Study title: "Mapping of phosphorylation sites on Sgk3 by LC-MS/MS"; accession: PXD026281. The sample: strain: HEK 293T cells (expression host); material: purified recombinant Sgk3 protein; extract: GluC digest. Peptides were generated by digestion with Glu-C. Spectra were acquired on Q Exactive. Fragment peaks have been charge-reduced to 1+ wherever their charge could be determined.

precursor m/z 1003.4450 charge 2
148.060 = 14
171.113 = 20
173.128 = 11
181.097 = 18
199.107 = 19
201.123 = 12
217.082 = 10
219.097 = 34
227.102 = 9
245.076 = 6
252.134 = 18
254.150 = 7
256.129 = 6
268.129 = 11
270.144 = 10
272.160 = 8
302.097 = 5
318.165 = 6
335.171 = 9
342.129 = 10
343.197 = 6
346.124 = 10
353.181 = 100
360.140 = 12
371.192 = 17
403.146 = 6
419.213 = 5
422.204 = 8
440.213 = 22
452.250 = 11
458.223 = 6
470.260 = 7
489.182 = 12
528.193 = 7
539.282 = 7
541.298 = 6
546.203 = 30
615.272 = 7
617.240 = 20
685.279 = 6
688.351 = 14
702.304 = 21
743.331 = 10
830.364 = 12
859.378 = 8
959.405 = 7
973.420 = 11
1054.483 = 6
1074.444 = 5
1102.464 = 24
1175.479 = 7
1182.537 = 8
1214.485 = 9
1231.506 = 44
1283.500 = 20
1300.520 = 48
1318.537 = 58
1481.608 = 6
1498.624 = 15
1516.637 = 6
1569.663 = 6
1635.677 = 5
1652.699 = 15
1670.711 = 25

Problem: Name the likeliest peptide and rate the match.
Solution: {"[Acetyl]-TTDEGAKNNEESPTATVAE": 0.99}

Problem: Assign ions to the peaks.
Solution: 148.060 [y1] | 171.113 [internal VA] | 173.128 [internal TV-CO] | 181.097 [internal PT-H2O] | 199.107 [internal PT] | 201.123 [internal TV] | 217.082 [internal TD] | 219.097 [y2] | 227.102 [b2-H2O] | 245.076 [internal DE] | 252.134 [internal PTA-H2O] | 254.150 [internal ATV-H2O] | 270.144 [internal PTA] | 272.160 [internal ATV] | 302.097 [internal DEG] | 318.165 [y3] | 342.129 [b3-H2O] | 343.197 [internal ATVA] | 346.124 [internal TDE] | 360.140 [b3] | 371.192 [internal PTAT] | 403.146 [internal TDEG] | 419.213 [y4] | 470.260 [internal PTATV] | 489.182 [b4] | 528.193 [b5-H2O] | 541.298 [internal PTATVA] | 546.203 [b5] | 617.240 [b6] | 688.351 [y7] | 859.378 [b8] | 973.420 [b9] | 1102.464 [b10] | 1214.485 [b11-NH3] | 1231.506 [b11] | 1300.520 [b12-H2O] | 1318.537 [b12] | 1498.624 [b14-H2O] | 1516.637 [b14] | 1569.663 [b15-H2O] | 1670.711 [b16-H2O]

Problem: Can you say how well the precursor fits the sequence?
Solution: Expected m/z 1003.4453; deviation -0.3 ppm.

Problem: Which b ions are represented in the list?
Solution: b3, b4, b5, b6, b8, b9, b10, b11, b12 and b14.

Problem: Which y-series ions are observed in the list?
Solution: y1, y2, y3, y4 and y7.